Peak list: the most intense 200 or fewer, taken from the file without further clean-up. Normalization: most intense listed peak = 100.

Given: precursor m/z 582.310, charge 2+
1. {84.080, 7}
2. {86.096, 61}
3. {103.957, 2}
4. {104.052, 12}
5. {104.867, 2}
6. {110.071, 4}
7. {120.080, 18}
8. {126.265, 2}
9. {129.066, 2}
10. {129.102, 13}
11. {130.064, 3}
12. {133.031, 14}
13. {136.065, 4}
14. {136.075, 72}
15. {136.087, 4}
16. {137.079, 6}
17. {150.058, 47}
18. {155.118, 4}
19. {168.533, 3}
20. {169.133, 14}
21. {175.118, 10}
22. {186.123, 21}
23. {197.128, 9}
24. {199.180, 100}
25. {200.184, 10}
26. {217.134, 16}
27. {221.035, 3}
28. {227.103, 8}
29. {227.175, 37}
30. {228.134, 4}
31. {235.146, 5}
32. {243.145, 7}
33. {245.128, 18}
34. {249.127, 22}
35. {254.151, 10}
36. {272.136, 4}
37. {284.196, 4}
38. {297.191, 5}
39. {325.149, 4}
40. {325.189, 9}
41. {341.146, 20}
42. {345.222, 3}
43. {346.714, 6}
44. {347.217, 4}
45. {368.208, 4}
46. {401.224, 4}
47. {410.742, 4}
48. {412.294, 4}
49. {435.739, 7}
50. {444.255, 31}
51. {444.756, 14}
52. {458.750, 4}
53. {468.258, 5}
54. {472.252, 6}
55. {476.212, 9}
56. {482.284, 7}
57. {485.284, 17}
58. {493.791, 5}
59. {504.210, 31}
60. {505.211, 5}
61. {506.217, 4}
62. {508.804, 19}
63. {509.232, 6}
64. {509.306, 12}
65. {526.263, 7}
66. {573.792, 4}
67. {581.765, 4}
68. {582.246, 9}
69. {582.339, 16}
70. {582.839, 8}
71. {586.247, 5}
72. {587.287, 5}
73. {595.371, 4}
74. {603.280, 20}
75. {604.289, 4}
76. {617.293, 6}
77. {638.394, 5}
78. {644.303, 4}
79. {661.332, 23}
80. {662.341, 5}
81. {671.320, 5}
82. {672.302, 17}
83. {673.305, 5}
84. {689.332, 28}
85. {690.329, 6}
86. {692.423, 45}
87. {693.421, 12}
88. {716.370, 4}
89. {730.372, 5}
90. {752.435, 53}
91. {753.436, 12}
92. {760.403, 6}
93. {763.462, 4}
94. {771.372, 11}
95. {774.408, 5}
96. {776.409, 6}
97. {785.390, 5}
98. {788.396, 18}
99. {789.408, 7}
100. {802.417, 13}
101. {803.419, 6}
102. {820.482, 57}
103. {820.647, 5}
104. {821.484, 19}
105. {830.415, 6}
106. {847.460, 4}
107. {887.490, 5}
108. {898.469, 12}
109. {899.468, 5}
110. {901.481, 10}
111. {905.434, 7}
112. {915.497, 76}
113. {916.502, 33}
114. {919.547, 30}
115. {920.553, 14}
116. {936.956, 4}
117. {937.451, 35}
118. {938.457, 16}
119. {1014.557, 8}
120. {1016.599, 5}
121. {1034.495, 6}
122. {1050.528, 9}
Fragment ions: y1+ (150.058); y2+ (249.127); y8+ (937.451); y9+ (1050.528); b2+ (227.175); b3+ (284.196); b4+ (412.294); b6+ (638.394); b7+ (752.435); b8+ (915.497); b9+ (1014.557); b7-NH3++ (368.208); b8-NH3+ (898.469); a2+ (199.180); prec-NH3++ (573.792); int. GK (186.123); int. PE (227.103); int. PEN (341.146); int. PENY (504.210); int. PENYV (603.280); immonium K-NH3 (84.080); immonium L/I (86.096); immonium M (104.052); immonium Y (136.075); immonium Y isotope (137.079); a2+ isotope (200.184); int. PENY isotope (505.211); int. PENY 2nd isotope (506.217); int. PENYV isotope (604.289); b7+ isotope (753.436); b8-NH3+ isotope (899.468); b8+ isotope (916.502); y8+ isotope (938.457)
Sequences that fit:
- IIGKPENYVM (prob. 99%)
Elemental formula: C53H86N12O15S
Explained intensity: 48%
Cleavages seen: 8 of 9
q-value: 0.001
Precursor neutral mass: 1162.605 Da
Peptide ends: one end was not made by the enzyme

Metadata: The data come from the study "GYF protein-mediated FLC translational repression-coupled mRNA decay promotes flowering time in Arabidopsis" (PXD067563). Sample: Arabidopsis thaliana. Experimental condition: material: seedlings; time: 1 week old; genotype: wild type; treatment: GFP-Trap pull-down; extract: GFP-Trap immunoprecipitate, on-bead digest. Peptides were produced with trypsin as the protease. Note that the data were acquired on Orbitrap Eclipse with HCD fragmentation.